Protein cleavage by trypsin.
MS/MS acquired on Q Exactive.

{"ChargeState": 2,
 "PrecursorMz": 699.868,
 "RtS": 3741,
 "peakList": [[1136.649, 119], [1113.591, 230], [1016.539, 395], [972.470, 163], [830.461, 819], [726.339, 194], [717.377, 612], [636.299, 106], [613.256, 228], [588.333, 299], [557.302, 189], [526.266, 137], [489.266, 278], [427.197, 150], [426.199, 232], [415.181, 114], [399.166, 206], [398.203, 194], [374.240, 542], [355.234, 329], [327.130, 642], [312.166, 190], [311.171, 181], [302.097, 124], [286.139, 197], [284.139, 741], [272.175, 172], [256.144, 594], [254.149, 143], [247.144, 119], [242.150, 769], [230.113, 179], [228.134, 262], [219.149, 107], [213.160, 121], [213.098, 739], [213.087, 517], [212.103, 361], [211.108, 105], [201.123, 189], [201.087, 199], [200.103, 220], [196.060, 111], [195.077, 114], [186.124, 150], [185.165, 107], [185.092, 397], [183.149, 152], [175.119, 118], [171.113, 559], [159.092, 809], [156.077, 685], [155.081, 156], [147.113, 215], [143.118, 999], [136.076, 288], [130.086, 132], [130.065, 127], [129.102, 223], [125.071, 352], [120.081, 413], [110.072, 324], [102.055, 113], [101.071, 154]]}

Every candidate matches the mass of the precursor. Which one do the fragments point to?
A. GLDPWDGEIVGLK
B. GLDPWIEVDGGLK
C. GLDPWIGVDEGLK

Answer: B

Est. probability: 0.99
What each peak is: imm. E at 102.055; y(1)-18 at 129.102; y(1)-17 at 130.086; a(2) at 143.118; y(1) at 147.113; imm. W at 159.092; b(2) at 171.113; internal GGL at 228.134; b(3) at 286.139; y(4) at 374.240; internal DPW at 399.166; y(5) at 489.266; internal PWIE at 526.266; y(10)^2 at 557.302; y(6) at 588.333; y(7) at 717.377; y(8) at 830.461; y(9) at 1016.539; y(10) at 1113.591